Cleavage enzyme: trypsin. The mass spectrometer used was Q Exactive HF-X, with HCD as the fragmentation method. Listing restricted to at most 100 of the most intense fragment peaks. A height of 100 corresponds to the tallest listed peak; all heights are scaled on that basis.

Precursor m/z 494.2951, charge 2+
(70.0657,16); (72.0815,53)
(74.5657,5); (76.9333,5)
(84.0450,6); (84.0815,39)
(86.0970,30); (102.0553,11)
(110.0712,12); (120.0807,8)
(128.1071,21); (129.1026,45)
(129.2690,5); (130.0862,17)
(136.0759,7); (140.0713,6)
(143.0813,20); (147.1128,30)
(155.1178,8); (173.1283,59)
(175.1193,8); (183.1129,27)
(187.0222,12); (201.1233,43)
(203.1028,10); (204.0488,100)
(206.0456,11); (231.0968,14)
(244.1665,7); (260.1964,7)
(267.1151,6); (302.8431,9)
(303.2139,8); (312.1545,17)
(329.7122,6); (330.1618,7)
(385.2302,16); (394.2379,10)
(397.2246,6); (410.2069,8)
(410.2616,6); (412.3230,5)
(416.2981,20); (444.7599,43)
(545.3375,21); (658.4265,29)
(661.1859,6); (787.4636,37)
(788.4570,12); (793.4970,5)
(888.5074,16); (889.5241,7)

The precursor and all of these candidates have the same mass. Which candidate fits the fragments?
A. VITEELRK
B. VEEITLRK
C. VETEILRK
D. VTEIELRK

VTEIELRK, candidate D. Per candidate, the matched b and y ions number 6 for A, 5 for B, 8 for C and 12 for D.

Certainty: 99%
Identified fragments: 72.0815 V immonium; 84.0450 E-H2O immonium; 84.0815 K-NH3 immonium; 86.0970 L/I immonium; 102.0553 E immonium; 129.1026 y1-H2O; 130.0862 y1-NH3; 147.1128 y1; 173.1283 a2; 183.1129 b2-H2O; 201.1233 b2; 203.1028 internal TE-CO; 231.0968 internal TE; 303.2139 y2; 312.1545 b3-H2O; 329.7122 y5 2+; 330.1618 b3; 385.2302 y6-H2O 2+; 394.2379 y6 2+; 416.2981 y3; 444.7599 y7 2+; 545.3375 y4; 658.4265 y5; 787.4636 y6; 888.5074 y7